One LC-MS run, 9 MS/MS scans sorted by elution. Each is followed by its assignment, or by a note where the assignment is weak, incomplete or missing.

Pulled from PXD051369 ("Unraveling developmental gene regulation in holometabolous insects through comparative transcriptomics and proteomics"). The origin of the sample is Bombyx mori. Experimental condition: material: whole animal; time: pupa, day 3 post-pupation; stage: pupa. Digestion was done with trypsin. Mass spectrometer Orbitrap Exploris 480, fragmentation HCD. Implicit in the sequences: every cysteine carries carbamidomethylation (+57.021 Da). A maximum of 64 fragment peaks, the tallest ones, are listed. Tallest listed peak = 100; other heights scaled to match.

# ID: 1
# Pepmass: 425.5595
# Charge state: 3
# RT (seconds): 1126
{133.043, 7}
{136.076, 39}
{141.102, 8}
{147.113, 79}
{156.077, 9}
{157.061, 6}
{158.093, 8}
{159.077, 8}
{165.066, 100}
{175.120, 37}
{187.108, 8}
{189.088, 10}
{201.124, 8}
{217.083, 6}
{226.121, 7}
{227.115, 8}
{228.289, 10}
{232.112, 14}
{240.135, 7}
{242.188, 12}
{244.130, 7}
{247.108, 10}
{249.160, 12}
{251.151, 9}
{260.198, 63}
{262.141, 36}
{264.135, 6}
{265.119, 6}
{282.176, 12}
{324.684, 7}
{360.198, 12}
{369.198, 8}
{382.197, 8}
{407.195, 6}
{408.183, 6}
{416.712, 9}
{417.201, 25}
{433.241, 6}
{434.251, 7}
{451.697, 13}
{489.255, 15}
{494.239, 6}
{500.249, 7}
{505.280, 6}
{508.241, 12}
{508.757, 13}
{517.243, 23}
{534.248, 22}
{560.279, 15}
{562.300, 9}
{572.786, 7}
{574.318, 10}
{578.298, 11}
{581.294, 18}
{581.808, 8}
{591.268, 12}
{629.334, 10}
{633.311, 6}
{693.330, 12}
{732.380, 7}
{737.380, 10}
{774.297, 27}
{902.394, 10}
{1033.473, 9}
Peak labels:
m/z 141.102: b_3-H2O(2+)
m/z 147.113: y_1
m/z 242.188: b_2
m/z 260.198: y_2
m/z 508.241: b_9(2+)
m/z 517.243: y_9(2+)
m/z 572.786: y_10-NH3(2+)
m/z 581.294: y_10(2+)
m/z 732.380: y_6
m/z 1033.473: y_9
Sequences that fit:
1. LKGDEDKNDIK | 0.50
Neutral mass: 1273.657 Da

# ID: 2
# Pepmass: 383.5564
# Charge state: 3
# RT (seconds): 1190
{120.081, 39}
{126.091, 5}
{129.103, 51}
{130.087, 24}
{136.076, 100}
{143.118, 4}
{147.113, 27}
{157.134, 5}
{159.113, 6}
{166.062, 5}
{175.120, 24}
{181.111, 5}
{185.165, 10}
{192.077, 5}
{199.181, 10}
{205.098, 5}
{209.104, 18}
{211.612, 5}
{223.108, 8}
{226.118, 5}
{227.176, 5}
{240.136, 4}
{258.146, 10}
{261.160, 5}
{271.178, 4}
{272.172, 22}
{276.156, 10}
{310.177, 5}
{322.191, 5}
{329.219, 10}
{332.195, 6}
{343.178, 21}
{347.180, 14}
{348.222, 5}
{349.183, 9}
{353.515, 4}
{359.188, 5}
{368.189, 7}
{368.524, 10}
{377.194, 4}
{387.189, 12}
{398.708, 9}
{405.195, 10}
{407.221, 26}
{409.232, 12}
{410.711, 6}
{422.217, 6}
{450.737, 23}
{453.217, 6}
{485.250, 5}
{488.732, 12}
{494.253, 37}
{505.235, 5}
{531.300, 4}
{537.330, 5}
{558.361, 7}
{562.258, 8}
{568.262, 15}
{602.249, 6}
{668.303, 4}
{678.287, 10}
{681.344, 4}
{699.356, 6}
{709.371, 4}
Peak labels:
m/z 175.120: y_1
m/z 185.165: a_2
m/z 272.172: y_2
m/z 409.232: y_3
m/z 410.711: y_7-NH3(2+)
m/z 537.330: y_4
m/z 709.371: y_6
Sequences that fit:
1. VIVQGDKHPR | 0.75
2. RLTRFQAEK | 0.05
Neutral mass: 1147.647 Da

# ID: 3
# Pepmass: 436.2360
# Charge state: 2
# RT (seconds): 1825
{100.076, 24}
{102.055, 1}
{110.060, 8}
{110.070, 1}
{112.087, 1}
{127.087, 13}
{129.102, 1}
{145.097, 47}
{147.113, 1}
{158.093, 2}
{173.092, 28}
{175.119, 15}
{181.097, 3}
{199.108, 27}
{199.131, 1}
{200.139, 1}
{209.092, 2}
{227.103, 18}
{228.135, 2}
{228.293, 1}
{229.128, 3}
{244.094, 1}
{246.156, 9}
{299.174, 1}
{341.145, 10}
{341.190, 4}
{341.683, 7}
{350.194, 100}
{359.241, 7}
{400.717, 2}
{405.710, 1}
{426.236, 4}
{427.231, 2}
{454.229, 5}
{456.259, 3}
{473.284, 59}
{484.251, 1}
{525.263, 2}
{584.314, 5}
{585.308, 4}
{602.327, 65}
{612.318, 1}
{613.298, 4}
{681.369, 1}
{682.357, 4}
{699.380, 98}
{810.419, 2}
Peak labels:
m/z 102.055: imm. E
m/z 112.087: imm. R-NH3
m/z 145.097: a_2
m/z 158.093: y_1-NH3
m/z 173.092: b_2
m/z 175.119: y_1
m/z 181.097: internal TP-H2O
m/z 199.108: internal TP
m/z 200.139: internal NI-CO
m/z 209.092: internal PE-H2O
m/z 227.103: internal PE
m/z 228.135: internal NI
m/z 229.128: y_2-NH3
m/z 244.094: internal EN
m/z 246.156: y_2
m/z 299.174: internal NIA
m/z 341.145: internal PEN
m/z 341.190: y_6-H2O(2+)
m/z 341.683: y_6-NH3(2+)
m/z 350.194: y_6(2+)
m/z 359.241: y_3
m/z 400.717: y_7(2+)
m/z 427.231: precursor-H2O(2+)
m/z 454.229: internal PENI
m/z 456.259: y_4-NH3
m/z 473.284: y_4
m/z 584.314: y_5-H2O
m/z 602.327: y_5
m/z 681.369: y_6-H2O
m/z 682.357: y_6-NH3
m/z 699.380: y_6
Sequences that fit:
1. ATPENIAR | 0.99
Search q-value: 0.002
Neutral mass: 870.457 Da
Order not fixed by the main ion series: none

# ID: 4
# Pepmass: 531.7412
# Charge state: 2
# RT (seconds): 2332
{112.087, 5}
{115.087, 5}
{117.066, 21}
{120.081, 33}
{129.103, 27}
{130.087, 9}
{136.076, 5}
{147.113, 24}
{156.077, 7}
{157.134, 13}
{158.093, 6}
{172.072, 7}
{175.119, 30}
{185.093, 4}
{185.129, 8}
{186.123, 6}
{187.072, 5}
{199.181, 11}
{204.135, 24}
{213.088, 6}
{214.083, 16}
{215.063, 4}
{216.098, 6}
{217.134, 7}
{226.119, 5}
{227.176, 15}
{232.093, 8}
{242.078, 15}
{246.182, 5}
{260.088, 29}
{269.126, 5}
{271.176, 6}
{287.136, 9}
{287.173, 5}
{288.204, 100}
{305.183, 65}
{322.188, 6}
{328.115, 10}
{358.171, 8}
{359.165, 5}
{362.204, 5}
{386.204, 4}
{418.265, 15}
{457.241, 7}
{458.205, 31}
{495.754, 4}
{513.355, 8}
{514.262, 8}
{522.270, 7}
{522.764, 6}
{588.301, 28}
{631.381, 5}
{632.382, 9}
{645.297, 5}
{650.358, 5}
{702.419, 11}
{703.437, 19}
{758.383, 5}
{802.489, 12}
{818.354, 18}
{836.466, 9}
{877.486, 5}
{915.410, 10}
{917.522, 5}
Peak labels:
m/z 120.081: imm. F
m/z 129.103: y_1-H2O
m/z 130.087: y_1-NH3
m/z 147.113: y_1
m/z 217.134: a_2
m/z 328.115: internal PDD
m/z 362.204: y_3
m/z 458.205: y_8(2+)
m/z 588.301: y_5
m/z 818.354: y_7
m/z 915.410: y_8
Sequences that fit:
1. FPDDPESQK | 0.85
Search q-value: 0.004
Protein match: Phenoloxidase-activating factor 2 (A0A8R2M6P2)
Location: 186-194
Neutral mass: 1061.468 Da
Order not fixed by the main ion series: P5-E6, S7-Q8

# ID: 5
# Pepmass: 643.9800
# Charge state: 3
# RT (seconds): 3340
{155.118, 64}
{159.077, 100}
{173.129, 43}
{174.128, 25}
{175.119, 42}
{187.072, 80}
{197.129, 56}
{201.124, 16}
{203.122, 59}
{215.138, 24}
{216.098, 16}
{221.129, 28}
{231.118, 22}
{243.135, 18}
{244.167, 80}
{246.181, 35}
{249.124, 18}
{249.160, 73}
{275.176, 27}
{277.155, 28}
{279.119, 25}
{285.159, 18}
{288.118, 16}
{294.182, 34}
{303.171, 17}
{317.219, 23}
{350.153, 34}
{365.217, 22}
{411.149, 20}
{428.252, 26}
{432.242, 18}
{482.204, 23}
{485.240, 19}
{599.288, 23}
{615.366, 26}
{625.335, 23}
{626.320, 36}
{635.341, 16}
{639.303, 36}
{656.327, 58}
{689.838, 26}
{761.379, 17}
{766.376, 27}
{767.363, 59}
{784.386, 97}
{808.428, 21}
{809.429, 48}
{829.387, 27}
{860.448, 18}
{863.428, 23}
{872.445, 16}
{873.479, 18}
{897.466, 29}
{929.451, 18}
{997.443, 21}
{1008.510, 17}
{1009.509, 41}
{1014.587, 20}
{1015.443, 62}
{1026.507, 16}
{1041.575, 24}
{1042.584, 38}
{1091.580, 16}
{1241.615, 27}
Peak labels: none made
Sequences that fit: none found
Neutral mass: 1928.918 Da

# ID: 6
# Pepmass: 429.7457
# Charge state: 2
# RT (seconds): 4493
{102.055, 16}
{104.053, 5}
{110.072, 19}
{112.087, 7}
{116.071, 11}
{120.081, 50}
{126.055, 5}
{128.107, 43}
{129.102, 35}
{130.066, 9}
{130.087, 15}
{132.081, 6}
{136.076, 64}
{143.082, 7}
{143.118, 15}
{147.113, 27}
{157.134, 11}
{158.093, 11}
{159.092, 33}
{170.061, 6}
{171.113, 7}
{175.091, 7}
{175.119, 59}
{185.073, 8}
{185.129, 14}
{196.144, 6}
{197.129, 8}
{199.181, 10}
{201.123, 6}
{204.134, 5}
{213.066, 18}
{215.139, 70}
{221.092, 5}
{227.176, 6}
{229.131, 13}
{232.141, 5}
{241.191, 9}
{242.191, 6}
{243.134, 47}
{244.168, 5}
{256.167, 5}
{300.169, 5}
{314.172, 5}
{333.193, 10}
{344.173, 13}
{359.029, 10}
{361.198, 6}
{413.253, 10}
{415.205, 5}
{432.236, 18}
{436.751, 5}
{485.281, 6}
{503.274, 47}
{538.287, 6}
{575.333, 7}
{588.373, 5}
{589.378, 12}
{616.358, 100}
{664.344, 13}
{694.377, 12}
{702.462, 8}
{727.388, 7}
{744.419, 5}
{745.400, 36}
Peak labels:
m/z 102.055: imm. E
m/z 112.087: imm. R-NH3
m/z 143.082: internal AA
m/z 157.134: internal LA-CO
m/z 158.093: y_1-NH3
m/z 159.092: imm. W
m/z 175.119: y_1
m/z 185.129: internal LA
m/z 215.139: a_2
m/z 243.134: b_2
m/z 256.167: internal LAA
m/z 300.169: y_5-NH3(2+)
m/z 314.172: internal ELA
m/z 344.173: y_2-NH3
m/z 361.198: y_2
m/z 415.205: y_3-NH3
m/z 432.236: y_3
m/z 503.274: y_4
m/z 616.358: y_5
m/z 727.388: y_6-H2O
m/z 745.400: y_6
Sequences that fit:
1. LELAAWR | 0.98
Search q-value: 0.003
Protein match: Peroxidase (A0A8R2GCZ5)
Location: 528-534
Neutral mass: 857.477 Da
Order not fixed by the main ion series: none

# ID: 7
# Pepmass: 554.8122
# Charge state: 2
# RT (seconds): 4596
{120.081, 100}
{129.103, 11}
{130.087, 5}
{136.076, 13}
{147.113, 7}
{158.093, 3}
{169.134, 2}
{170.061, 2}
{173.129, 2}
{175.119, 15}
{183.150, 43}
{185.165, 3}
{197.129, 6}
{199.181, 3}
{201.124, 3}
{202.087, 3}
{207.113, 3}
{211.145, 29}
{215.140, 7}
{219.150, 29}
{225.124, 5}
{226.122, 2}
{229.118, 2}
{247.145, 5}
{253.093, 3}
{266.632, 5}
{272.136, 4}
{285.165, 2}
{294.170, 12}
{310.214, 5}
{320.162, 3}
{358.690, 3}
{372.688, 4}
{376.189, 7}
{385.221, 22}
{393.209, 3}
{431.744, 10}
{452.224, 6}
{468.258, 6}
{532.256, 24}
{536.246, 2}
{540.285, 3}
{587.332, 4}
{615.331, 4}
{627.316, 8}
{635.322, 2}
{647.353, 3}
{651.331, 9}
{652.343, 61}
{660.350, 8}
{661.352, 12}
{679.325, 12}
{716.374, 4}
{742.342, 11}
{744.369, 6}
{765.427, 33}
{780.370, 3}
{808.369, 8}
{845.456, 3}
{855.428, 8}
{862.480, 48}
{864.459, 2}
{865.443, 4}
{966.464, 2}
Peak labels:
m/z 120.081: imm. F
m/z 136.076: imm. Y
m/z 158.093: y_1-NH3
m/z 169.134: internal VP-CO
m/z 173.129: internal VT-CO
m/z 175.119: y_1
m/z 183.150: internal PL-CO
m/z 197.129: internal VP
m/z 201.124: internal VT
m/z 211.145: internal PL
m/z 219.150: a_2
m/z 247.145: b_2
m/z 272.136: y_2-NH3
m/z 310.214: internal VPL
m/z 431.744: y_7(2+)
m/z 452.224: y_3
m/z 536.246: y_4-NH3
m/z 635.322: y_5-NH3
m/z 652.343: y_5
m/z 765.427: y_6
m/z 845.456: y_7-NH3
m/z 862.480: y_7
Sequences that fit:
1. FVPLVTYNR | 0.85
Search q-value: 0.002
Neutral mass: 1107.610 Da
Order not fixed by the main ion series: F1-V2, V5-T6, Y7-N8

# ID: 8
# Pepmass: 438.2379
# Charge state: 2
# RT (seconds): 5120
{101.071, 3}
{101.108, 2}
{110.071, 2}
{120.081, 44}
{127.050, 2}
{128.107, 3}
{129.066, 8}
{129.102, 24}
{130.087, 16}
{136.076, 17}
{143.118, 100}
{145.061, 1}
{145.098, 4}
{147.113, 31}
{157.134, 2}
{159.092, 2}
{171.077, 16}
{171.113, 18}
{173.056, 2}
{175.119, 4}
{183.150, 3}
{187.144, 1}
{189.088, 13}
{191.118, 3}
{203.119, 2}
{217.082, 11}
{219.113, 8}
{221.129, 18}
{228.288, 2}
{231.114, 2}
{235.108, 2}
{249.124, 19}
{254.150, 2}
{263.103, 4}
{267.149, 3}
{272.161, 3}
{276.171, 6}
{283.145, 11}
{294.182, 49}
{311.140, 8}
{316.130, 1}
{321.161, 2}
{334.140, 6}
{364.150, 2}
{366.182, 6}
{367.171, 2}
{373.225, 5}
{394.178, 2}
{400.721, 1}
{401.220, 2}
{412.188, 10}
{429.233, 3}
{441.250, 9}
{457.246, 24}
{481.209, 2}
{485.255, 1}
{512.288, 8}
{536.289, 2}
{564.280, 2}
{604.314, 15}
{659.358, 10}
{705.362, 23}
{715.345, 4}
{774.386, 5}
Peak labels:
m/z 101.108: imm. K
m/z 120.081: imm. F
m/z 129.102: y_1-H2O
m/z 130.087: y_1-NH3
m/z 136.076: imm. Y
m/z 143.118: a_2
m/z 147.113: y_1
m/z 171.113: b_2
m/z 221.129: internal TF-CO
m/z 231.114: internal TF-H2O
m/z 249.124: internal TF
m/z 254.150: b_3-H2O
m/z 272.161: b_3
m/z 276.171: y_2-H2O
m/z 283.145: internal FY-CO
m/z 294.182: y_2
m/z 311.140: internal FY
m/z 394.178: internal TFY-H2O
m/z 400.721: y_6-H2O(2+)
m/z 401.220: b_4-H2O
m/z 412.188: internal TFY
m/z 429.233: precursor-H2O(2+)
m/z 457.246: y_3
m/z 564.280: b_5-H2O
m/z 604.314: y_4
m/z 705.362: y_5
Sequences that fit:
1. GLTFYFK | 0.85
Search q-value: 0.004
Protein match: beta-mannosidase (A0A8R1WI97)
Location: 352-358
Neutral mass: 874.461 Da
Order not fixed by the main ion series: G1-L2

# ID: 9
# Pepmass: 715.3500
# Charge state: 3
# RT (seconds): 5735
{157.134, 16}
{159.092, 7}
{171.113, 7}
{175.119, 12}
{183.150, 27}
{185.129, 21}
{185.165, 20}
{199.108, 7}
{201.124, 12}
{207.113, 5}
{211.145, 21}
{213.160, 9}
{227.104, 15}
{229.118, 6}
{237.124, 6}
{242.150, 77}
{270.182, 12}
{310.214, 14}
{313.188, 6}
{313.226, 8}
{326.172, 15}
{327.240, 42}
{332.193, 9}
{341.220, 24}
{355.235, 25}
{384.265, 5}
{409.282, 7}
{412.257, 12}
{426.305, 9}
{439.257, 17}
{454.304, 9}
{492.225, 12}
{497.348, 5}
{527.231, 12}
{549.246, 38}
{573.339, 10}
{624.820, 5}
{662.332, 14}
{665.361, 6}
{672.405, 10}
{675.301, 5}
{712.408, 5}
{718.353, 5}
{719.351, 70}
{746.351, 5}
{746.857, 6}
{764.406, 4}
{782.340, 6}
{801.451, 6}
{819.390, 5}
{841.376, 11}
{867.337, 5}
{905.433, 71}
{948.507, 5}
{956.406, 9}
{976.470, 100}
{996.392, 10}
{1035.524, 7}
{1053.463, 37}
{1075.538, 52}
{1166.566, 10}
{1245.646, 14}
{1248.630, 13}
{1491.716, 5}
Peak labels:
m/z 175.119: y_1
m/z 237.124: a_2
m/z 384.265: y_3-NH3
m/z 573.339: y_5
m/z 672.405: y_6
m/z 801.451: y_7
m/z 867.337: b_7
m/z 948.507: y_8
m/z 996.392: b_8
Sequences that fit:
1. YTREDSDELSFEVGDIIR | 0.80
Neutral mass: 2143.028 Da
Likely also present: LAGLVAWGIGCGQK/2 at m/z 715.39, with b_2 185.129, b_3 242.150, y_3 332.193, b_4 355.235, b_5 454.304, y_4 492.225, y_5 549.246, y_6 662.332, y_7 719.351, y_8 905.433, y_9 976.470, y_10 1075.538, y_12 1245.646